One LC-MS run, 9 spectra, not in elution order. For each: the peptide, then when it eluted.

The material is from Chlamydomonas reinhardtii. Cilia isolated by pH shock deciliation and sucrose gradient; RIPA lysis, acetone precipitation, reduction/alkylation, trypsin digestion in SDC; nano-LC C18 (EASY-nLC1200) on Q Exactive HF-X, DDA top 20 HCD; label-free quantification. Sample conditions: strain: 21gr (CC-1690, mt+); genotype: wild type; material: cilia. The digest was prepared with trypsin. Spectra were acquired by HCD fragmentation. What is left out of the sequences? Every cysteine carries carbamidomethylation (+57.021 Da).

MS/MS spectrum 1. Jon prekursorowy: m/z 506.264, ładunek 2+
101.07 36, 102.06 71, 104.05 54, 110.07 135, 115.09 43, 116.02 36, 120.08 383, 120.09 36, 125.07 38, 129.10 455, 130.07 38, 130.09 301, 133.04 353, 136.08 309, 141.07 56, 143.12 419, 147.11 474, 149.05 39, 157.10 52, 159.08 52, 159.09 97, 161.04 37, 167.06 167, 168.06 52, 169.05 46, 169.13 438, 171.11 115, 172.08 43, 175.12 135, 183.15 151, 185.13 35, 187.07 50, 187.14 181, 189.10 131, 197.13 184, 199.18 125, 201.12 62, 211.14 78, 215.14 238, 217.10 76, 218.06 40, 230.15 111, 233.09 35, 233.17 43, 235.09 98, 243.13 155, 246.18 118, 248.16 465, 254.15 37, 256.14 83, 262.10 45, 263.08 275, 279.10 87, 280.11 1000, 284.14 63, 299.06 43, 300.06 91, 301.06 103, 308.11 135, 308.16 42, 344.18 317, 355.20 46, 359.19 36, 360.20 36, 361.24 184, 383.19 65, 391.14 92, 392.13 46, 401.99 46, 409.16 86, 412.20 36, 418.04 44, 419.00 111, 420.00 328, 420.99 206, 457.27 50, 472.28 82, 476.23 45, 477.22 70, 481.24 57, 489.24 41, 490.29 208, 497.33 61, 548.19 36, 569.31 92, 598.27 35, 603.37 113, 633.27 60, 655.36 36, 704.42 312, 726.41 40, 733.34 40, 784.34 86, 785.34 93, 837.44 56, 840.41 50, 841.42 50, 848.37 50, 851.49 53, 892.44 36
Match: CFTIEITK, near certain
Explained peaks: 102.06 [immonium E]; 120.08 [immonium F]; 129.10 [y1-H2O]; 130.09 [y1-NH3]; 133.04 [a1]; 147.11 [y1]; 230.15 [y2-H2O]; 248.16 [y2]; 280.11 [a2]; 308.11 [b2]; 344.18 [int. TIE]; 361.24 [y3]; 391.14 [b3-H2O]; 409.16 [b3]; 457.27 [int. TIEI]; 472.28 [y4-H2O]; 490.29 [y4]; 603.37 [y5]; 633.27 [b5-H2O]; 704.42 [y6]; 851.49 [y7]
Recorded at 73.7 min

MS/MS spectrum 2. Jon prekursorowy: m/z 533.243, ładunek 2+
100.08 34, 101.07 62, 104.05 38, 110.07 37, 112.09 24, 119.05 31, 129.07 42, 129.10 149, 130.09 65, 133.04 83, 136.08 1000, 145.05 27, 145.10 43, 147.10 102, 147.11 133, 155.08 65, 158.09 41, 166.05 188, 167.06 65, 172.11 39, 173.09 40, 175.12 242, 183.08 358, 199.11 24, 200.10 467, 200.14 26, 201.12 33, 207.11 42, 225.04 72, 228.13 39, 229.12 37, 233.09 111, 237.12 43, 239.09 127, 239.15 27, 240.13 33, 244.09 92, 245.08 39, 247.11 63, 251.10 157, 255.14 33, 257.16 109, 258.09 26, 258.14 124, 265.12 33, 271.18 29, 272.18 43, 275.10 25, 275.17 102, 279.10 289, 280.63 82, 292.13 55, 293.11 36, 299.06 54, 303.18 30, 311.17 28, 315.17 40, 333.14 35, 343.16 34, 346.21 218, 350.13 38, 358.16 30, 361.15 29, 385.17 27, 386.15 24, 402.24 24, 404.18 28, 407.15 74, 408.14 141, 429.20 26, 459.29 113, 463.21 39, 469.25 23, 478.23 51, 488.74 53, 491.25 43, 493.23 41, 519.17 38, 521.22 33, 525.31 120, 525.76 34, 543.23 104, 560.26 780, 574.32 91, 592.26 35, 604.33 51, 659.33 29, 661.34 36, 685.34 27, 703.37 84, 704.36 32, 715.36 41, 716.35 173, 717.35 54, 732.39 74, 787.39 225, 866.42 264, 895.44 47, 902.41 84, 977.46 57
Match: YDAGVPCQR, near certain
Explained peaks: 101.07 [immonium Q]; 112.09 [immonium R-NH3]; 133.04 [immonium C(cam)]; 136.08 [immonium Y]; 158.09 [y1-NH3]; 175.12 [y1]; 228.13 [int. AGV]; 244.09 [int. DAG]; 251.10 [a2]; 279.10 [b2]; 280.63 [y4 2+]; 303.18 [y2]; 343.16 [int. DAGV]; 350.13 [b3]; 386.15 [int. PCQ]; 407.15 [b4]; 463.21 [y3]; 543.23 [y4-NH3]; 560.26 [y4]; 659.33 [y5]; 716.35 [y6]; 787.39 [y7]; 902.41 [y8]
Looks chimeric with: AQYEDIAQK, 2+, precursor 533.27. Ions: 147.11 [y1]; 200.10 [b2]; 275.17 [y2]; 346.21 [y3]; 459.29 [y4]; 574.32 [y5]; 703.37 [y6]; 866.42 [y7]
Recorded at 12.8 min

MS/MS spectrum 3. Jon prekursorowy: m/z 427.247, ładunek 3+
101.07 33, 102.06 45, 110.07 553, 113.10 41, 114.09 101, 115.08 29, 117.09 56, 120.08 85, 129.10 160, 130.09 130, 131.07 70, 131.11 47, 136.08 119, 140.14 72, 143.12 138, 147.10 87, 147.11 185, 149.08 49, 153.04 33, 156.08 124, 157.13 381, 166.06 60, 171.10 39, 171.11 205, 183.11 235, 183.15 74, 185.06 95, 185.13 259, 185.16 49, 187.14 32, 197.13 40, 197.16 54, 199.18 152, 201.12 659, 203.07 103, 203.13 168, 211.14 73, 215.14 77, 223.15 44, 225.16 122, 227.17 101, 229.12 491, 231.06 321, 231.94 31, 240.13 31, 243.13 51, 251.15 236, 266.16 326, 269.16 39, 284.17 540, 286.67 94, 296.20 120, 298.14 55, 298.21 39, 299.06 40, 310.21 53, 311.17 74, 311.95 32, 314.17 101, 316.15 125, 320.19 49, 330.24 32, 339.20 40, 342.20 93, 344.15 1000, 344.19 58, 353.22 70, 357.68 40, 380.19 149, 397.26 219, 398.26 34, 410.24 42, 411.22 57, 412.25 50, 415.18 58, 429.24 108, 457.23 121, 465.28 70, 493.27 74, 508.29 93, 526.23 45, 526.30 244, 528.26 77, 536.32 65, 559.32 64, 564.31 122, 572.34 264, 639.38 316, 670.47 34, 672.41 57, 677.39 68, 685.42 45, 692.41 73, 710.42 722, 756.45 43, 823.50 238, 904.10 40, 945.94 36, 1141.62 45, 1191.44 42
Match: LDDLLALELHK, near certain
Explained peaks: 102.06 [immonium E]; 110.07 [immonium H]; 129.10 [y1-H2O]; 130.09 [y1-NH3]; 147.11 [y1]; 157.13 [int. LA-CO]; 185.13 [int. LA]; 199.18 [int. LL-CO]; 201.12 [a2]; 203.07 [int. DD-CO]; 215.14 [int. LE-CO]; 223.15 [int. LH-CO]; 227.17 [int. LL]; 229.12 [b2]; 231.06 [int. DD]; 243.13 [int. LE]; 251.15 [int. LH]; 266.16 [y2-H2O]; 284.17 [y2]; 298.21 [int. LLA]; 314.17 [int. ALE]; 316.15 [a3]; 320.19 [y5 2+]; 342.20 [int. DLL]; 344.15 [b3]; 380.19 [int. ELH]; 397.26 [y3]; 412.25 [y7 2+]; 429.24 [a4]; 457.23 [b4]; 493.27 [int. LELH]; 508.29 [y4-H2O]; 526.30 [y4]; 639.38 [y5]; 692.41 [y6-H2O]; 710.42 [y6]; 823.50 [y7]
Recorded at 108.1 min

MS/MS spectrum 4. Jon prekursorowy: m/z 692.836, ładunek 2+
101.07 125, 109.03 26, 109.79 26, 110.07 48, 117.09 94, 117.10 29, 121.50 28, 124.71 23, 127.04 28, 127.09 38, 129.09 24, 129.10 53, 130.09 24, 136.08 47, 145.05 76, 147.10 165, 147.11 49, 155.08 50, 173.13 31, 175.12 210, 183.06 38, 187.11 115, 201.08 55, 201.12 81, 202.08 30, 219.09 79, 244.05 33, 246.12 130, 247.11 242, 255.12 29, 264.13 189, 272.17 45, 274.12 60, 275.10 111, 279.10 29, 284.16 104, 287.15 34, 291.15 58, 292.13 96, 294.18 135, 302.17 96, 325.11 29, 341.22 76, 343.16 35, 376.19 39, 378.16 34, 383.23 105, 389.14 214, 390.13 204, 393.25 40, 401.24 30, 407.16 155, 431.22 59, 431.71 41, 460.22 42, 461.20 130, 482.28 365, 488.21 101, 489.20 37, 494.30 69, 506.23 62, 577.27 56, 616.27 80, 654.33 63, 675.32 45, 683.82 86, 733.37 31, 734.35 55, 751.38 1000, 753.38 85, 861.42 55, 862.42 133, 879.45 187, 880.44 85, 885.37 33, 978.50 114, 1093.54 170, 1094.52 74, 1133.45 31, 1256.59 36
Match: QYDVQPGDGHIR, near certain
Explained peaks: 101.07 [a1]; 110.07 [immonium H]; 127.09 [int. PG-CO]; 136.08 [immonium Y]; 155.08 [int. PG]; 175.12 [y1]; 264.13 [a2]; 274.12 [b2-H2O]; 275.10 [b2-NH3]; 279.10 [int. YD]; 292.13 [b2]; 376.19 [y7 2+]; 389.14 [b3-H2O]; 390.13 [b3-NH3]; 407.16 [b3]; 431.22 [y8-H2O 2+]; 431.71 [y8-NH3 2+]; 482.28 [y4]; 488.21 [b4-H2O]; 489.20 [b4-NH3]; 506.23 [b4]; 577.27 [int. PGDGHI]; 616.27 [b5-H2O]; 654.33 [y6]; 683.82 [p-H2O 2+]; 733.37 [y7-H2O]; 734.35 [y7-NH3]; 751.38 [y7]; 861.42 [y8-H2O]; 862.42 [y8-NH3]; 879.45 [y8]; 885.37 [b8-H2O]; 978.50 [y9]; 1093.54 [y10]; 1256.59 [y11]
Recorded at 18.4 min

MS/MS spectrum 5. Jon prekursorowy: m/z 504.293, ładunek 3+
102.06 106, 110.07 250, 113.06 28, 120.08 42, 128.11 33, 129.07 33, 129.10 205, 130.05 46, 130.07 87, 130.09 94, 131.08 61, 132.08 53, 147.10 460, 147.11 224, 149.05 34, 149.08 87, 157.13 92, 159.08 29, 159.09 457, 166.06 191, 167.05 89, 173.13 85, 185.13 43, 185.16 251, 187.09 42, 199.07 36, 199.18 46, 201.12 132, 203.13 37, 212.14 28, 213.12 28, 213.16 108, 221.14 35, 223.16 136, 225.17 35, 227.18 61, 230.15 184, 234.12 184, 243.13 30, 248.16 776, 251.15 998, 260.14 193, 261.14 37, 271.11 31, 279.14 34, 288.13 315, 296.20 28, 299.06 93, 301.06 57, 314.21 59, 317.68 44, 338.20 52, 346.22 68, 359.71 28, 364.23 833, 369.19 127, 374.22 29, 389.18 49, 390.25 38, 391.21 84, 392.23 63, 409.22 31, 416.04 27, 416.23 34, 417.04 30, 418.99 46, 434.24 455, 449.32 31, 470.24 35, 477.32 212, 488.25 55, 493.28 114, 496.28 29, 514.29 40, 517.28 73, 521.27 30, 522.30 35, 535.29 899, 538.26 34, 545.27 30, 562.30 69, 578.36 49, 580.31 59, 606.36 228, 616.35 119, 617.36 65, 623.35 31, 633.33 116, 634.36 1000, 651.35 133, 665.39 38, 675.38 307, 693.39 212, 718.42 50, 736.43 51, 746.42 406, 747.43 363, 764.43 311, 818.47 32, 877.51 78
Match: IHILESAIVTWTK, near certain
Explained peaks: 102.06 [immonium E]; 110.07 [immonium H]; 129.10 [y1-H2O]; 130.09 [y1-NH3]; 131.08 [int. SA-CO]; 147.11 [y1]; 157.13 [int. AI-CO]; 159.08 [int. SA]; 159.09 [immonium W]; 173.13 [int. VT-CO]; 185.13 [int. AI]; 185.16 [int. IV-CO]; 199.18 [int. IL-CO]; 201.12 [int. VT]; 213.16 [int. IV]; 223.16 [a2]; 227.18 [int. IL]; 230.15 [y2-H2O]; 243.13 [int. LE]; 248.16 [y2]; 251.15 [b2]; 260.14 [int. TW-CO]; 288.13 [int. TW]; 296.20 [int. IVT-H2O]; 314.21 [int. IVT]; 317.68 [y5 2+]; 338.20 [b6-H2O 2+]; 346.22 [b3-H2O]; 364.23 [b3]; 389.18 [int. TWT]; 416.23 [y3-H2O]; 434.24 [y3]; 449.32 [a4]; 477.32 [b4]; 488.25 [int. VTWT]; 493.28 [int. HILE]; 517.28 [y4-H2O]; 535.29 [y4]; 578.36 [a5]; 606.36 [b5]; 616.35 [y5-H2O]; 623.35 [b11-H2O 2+]; 634.36 [y5]; 665.39 [a6]; 675.38 [b6-H2O]; 693.39 [b6]; 736.43 [a7]; 746.42 [b7-H2O]; 747.43 [y6]; 764.43 [b7]; 877.51 [b8]
Recorded at 112.1 min

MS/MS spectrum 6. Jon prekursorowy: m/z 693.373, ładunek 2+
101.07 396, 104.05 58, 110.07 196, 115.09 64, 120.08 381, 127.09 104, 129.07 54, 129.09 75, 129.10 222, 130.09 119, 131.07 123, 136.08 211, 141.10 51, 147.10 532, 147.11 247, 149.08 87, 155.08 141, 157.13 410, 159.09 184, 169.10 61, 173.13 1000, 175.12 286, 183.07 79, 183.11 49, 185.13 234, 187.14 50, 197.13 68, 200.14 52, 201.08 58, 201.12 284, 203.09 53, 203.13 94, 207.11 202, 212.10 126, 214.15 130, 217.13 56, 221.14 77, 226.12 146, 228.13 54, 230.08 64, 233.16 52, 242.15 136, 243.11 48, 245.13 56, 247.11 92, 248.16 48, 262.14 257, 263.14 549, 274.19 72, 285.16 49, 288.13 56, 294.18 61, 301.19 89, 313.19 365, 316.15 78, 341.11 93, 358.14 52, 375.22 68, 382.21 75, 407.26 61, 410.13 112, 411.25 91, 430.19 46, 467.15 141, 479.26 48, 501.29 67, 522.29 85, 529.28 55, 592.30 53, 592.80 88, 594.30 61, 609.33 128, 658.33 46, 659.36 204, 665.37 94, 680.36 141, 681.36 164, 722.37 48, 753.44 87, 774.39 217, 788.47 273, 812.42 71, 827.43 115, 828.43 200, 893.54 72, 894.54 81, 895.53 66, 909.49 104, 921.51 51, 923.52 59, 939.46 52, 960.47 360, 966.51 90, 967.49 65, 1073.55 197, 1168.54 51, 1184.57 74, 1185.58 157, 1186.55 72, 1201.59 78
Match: AIQLWDTFHVR, near certain
Explained peaks: 101.07 [immonium Q]; 110.07 [immonium H]; 120.08 [immonium F]; 157.13 [a2]; 159.09 [immonium W]; 175.12 [y1]; 185.13 [b2]; 274.19 [y2]; 313.19 [b3]; 411.25 [y3]; 592.30 [y9-H2O 2+]; 592.80 [y9-NH3 2+]; 659.36 [y5]; 774.39 [y6]; 828.43 [b7]; 960.47 [y7]; 1073.55 [y8]
Recorded at 110.9 min

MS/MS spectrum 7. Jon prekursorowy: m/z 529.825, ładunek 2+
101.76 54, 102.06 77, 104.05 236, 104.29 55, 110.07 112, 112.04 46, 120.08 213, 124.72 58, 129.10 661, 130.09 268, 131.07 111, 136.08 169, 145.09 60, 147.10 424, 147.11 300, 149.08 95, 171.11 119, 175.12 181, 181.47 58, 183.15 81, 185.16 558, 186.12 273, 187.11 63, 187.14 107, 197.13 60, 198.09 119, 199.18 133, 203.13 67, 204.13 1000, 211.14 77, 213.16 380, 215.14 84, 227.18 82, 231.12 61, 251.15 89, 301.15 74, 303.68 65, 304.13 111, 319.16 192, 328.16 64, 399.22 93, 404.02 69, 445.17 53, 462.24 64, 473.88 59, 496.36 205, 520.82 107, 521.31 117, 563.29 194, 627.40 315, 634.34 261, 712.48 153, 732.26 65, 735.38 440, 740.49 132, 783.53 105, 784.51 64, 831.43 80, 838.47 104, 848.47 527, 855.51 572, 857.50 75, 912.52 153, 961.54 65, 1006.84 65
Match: RLLIMLDGK, near certain
Explained peaks: 104.05 [immonium M]; 129.10 [y1-H2O]; 130.09 [y1-NH3]; 147.11 [y1]; 186.12 [y2-H2O]; 187.11 [y2-NH3]; 204.13 [y2]; 301.15 [y3-H2O]; 319.16 [y3]; 496.36 [b4]; 520.82 [p-H2O 2+]; 521.31 [p-NH3 2+]; 627.40 [b5]; 740.49 [b6]; 855.51 [b7]
Recorded at 75.7 min

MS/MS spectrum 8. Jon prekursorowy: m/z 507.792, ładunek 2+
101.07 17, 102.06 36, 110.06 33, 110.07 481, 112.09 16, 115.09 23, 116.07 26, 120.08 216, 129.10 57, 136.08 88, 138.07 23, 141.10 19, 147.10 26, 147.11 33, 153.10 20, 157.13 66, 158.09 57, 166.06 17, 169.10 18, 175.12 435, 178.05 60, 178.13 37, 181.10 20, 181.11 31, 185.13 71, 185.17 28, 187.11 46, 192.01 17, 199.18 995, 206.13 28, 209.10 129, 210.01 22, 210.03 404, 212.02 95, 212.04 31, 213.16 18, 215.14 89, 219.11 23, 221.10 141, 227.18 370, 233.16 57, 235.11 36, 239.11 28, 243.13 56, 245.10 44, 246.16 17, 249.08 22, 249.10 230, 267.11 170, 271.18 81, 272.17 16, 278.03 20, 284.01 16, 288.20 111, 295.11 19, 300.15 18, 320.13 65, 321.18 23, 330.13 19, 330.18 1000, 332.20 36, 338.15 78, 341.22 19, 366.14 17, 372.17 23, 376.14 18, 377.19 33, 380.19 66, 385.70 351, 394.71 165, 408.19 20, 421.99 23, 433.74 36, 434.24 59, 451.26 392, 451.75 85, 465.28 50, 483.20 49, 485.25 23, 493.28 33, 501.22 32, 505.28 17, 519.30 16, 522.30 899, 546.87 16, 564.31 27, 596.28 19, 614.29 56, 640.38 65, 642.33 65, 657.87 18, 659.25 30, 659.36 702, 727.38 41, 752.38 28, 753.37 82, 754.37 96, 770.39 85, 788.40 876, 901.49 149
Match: LLEHAYLR, near certain
Explained peaks: 102.06 [immonium E]; 110.07 [immonium H]; 112.09 [immonium R-NH3]; 136.08 [immonium Y]; 158.09 [y1-NH3]; 175.12 [y1]; 181.11 [int. HA-CO]; 199.18 [a2]; 209.10 [int. HA]; 215.14 [int. LE-CO]; 227.18 [b2]; 235.11 [int. AY]; 239.11 [int. EH-CO]; 243.13 [int. LE]; 249.10 [int. EH-H2O]; 267.11 [int. EH]; 271.18 [y2-NH3]; 288.20 [y2]; 320.13 [int. EHA-H2O]; 330.18 [y5 2+]; 338.15 [int. EHA]; 372.17 [int. HAY]; 380.19 [int. LEH]; 385.70 [y6-H2O 2+]; 394.71 [y6 2+]; 434.24 [y3-NH3]; 451.26 [y3]; 465.28 [a4]; 485.25 [int. HAYL]; 493.28 [b4]; 505.28 [y4-NH3]; 522.30 [y4]; 564.31 [b5]; 642.33 [y5-NH3]; 659.36 [y5]; 727.38 [b6]; 770.39 [y6-H2O]; 788.40 [y6]; 901.49 [y7]
Recorded at 28.6 min

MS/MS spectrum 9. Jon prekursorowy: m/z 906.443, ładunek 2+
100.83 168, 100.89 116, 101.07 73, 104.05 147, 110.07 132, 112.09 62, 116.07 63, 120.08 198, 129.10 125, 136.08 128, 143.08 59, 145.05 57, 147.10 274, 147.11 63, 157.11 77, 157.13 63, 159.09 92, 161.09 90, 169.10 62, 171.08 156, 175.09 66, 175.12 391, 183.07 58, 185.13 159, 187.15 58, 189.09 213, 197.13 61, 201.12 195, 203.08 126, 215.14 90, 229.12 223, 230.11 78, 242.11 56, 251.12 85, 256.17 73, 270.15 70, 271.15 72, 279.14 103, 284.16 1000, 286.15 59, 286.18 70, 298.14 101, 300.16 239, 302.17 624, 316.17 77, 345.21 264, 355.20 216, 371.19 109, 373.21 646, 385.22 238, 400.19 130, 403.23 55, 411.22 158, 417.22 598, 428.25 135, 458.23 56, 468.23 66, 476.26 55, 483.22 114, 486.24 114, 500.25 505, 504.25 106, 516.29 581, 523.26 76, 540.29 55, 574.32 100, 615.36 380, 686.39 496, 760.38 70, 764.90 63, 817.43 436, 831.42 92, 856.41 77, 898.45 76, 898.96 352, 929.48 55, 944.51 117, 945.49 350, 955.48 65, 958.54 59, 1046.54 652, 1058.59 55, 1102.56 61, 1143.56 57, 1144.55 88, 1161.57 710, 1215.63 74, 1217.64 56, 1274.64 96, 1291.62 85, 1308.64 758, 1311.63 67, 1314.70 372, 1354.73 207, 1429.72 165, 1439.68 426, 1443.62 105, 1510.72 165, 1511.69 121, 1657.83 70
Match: STLAMFDTQMAVVNQR, near certain
Explained peaks: 101.07 [immonium Q]; 104.05 [immonium M]; 112.09 [immonium R-NH3]; 120.08 [immonium F]; 157.11 [y1-H2O]; 157.13 [int. LA-CO]; 161.09 [a2]; 171.08 [b2-H2O]; 175.09 [int. AM-CO]; 175.12 [y1]; 185.13 [int. LA]; 187.15 [int. TL-CO]; 189.09 [b2]; 197.13 [int. TL-H2O]; 203.08 [int. AM]; 215.14 [int. TL]; 230.11 [int. TQ]; 284.16 [b3-H2O]; 286.15 [y2-NH3]; 286.18 [int. TLA]; 302.17 [b3]; 316.17 [int. LAM]; 345.21 [a4]; 355.20 [b4-H2O]; 373.21 [b4]; 400.19 [y3-NH3]; 417.22 [y3]; 476.26 [a5]; 486.24 [b5-H2O]; 504.25 [b5]; 516.29 [y4]; 615.36 [y5]; 686.39 [y6]; 817.43 [y7]; 945.49 [y8]; 1046.54 [y9]; 1143.56 [y10-H2O]; 1144.55 [y10-NH3]; 1161.57 [y10]; 1291.62 [y11-NH3]; 1308.64 [y11]; 1439.68 [y12]; 1510.72 [y13]
Recorded at 112.4 min